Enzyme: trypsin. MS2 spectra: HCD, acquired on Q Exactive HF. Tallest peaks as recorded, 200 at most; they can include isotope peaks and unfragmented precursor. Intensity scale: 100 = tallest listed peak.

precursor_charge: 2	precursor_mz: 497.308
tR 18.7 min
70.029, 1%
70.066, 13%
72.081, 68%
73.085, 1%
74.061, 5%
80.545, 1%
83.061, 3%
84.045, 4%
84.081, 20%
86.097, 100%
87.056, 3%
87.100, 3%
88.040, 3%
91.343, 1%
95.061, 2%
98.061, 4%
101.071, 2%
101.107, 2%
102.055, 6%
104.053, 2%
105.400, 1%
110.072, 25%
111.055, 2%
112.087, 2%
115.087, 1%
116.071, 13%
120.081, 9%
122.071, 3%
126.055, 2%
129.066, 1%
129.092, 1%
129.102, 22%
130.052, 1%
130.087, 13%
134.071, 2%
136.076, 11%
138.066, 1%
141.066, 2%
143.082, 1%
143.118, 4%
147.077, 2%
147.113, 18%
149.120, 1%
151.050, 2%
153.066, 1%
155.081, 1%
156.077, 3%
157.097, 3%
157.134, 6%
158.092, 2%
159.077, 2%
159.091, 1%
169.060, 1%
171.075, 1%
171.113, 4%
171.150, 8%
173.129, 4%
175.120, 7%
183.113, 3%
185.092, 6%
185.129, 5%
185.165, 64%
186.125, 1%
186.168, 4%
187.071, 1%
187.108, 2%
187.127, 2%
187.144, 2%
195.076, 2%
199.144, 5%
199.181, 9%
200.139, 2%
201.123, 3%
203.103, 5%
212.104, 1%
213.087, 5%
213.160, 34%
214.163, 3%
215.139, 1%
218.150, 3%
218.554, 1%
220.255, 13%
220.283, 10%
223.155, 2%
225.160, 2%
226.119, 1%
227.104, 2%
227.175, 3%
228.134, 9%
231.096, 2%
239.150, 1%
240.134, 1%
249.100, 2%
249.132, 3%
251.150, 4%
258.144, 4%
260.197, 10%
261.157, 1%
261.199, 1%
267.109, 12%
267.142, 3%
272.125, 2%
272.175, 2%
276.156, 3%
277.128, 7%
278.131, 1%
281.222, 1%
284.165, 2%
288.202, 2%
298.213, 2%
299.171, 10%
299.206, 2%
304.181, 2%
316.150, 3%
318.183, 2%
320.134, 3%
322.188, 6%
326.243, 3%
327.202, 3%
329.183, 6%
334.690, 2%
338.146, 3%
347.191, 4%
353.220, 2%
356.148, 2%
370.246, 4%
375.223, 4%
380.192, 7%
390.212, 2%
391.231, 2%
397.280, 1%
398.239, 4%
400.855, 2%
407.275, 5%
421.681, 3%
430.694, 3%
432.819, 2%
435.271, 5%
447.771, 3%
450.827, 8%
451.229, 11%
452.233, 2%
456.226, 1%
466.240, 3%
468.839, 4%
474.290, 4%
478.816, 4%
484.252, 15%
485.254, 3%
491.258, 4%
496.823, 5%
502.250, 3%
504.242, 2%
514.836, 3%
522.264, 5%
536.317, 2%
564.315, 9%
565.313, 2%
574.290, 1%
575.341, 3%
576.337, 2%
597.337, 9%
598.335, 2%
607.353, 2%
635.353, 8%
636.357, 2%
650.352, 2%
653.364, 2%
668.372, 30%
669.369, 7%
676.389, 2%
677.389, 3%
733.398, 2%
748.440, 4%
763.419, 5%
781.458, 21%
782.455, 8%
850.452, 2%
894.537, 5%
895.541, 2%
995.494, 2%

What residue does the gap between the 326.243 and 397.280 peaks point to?
With a residue mass of 71.037, alanine (A) matches the gap of 71.037.

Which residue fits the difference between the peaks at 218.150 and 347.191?
The two peaks differ by 129.041; this matches glutamate (E), residue mass 129.043.

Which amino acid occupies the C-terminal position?
The residue is lysine (K).

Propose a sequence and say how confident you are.
1) VLIALHEAK (prob. 0.99)

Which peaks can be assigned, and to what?
86.097 = imm L/I, 72.081 = imm V, 185.165 = a2, 213.160 = b2, 668.372 = y6, 110.072 = imm H, 129.102 = y1-H2O, 781.458 = y7, 84.081 = imm K-NH3, 147.113 = y1, 484.252 = y4, 130.087 = y1-NH3, 267.109 = int. HE, 451.229 = int. ALHE, 299.171 = y5^2, 597.337 = y5, 199.181 = int. LI-CO, 782.455 = y7 13C, 380.192 = int. LHE, 322.188 = int. ALH, 329.183 = y3-H2O, 157.134 = int. IA-CO, 102.055 = imm E, 435.271 = int. IALH, 185.129 = int. IA, 894.537 = y8, 84.045 = imm E-H2O, 186.168 = a2 13C, 347.191 = y3, 251.150 = int. LH, 214.163 = b2 13C, 218.150 = y2, 485.254 = y4 13C, 466.240 = y4-H2O, 87.100 = imm L/I 13C, 326.243 = b3, 338.146 = int. HEA, 320.134 = int. HEA-H2O, 201.123 = y2-NH3, 227.175 = int. LI, 447.771 = y8^2, 298.213 = int. LIA, 391.231 = y7^2, 249.100 = int. HE-H2O, 598.335 = y5 13C, 452.233 = int. ALHE 13C, 895.541 = y8 13C, 200.139 = y2-H2O, 334.690 = y6^2, 223.155 = int. LH-CO, 101.107 = imm K, 73.085 = imm V 13C, 397.280 = b4

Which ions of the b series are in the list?
b2, b3 and b4.